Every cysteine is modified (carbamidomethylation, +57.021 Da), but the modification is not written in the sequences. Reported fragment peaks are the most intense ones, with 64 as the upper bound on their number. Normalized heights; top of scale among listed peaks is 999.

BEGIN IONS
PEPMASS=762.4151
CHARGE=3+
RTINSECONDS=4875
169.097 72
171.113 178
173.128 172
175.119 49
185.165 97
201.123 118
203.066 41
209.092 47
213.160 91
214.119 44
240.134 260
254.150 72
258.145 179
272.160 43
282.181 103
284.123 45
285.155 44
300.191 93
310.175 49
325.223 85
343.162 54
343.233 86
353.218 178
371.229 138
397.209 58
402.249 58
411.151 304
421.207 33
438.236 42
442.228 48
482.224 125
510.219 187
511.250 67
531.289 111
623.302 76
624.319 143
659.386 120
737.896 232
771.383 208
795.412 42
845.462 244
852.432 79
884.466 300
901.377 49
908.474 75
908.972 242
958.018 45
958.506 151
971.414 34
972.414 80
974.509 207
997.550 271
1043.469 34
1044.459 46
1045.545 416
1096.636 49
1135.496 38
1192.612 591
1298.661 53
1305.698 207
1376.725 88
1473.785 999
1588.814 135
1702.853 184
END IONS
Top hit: VASIVLNDPALFAEWKENLR
Probability: 99%
PTMs: none | Molecular formula: C105H165N27O30 | Calculated mass: 2284.2216 Da | Cleavages seen: 17 of 19 | Protein match: Aspartate aminotransferase (SMACR_01203, A0A8S8ZXZ0) | Precursor neutral mass: 2284.223 Da | Order not shown by the fragments: V1-A2, N18-L19
Fragment ions:
| m/z | ion |
|---|---|
| 175.119 | y1 |
| 402.249 | y3 |
| 531.289 | y4 |
| 659.386 | y5 |
| 845.462 | y6 |
| 974.509 | y7 |
| 1045.545 | y8 |
| 1192.612 | y9 |
| 1305.698 | y10 |
| 1376.725 | y11 |
| 1473.785 | y12 |
| 1588.814 | y13 |
| 1702.853 | y14 |
| 908.474 | y15²⁺ |
| 171.113 | b2 |
| 258.145 | b3 |
| 371.229 | b4 |
| 240.134 | b3-H2O |
| 353.218 | b4-H2O |
| 343.233 | a4 |
| 169.097 | PA internal |
| 173.128 | SI-CO internal |
| 185.165 | IV-CO internal |
| 201.123 | SI internal |
| 213.160 | IV internal |
| 254.150 | ASI-H2O internal |
| 272.160 | ASI internal |
| 282.181 | PAL internal |
| 284.123 | DPA internal |
| 300.191 | SIV internal |
| 343.162 | LND internal |
| 397.209 | DPAL internal |
| 442.228 | VLND internal |

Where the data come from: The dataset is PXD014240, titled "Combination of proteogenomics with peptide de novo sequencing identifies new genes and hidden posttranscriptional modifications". The sample was prepared from Sordaria macrospora. Experimental condition: strain: R19027 (wild type); genotype: wild type; genome: PRJNA391581; material: mycelium; time: 7 days; medium: BMM liquid medium; method: trypsin digestion, pH 8. Enzymatic digestion was performed using trypsin.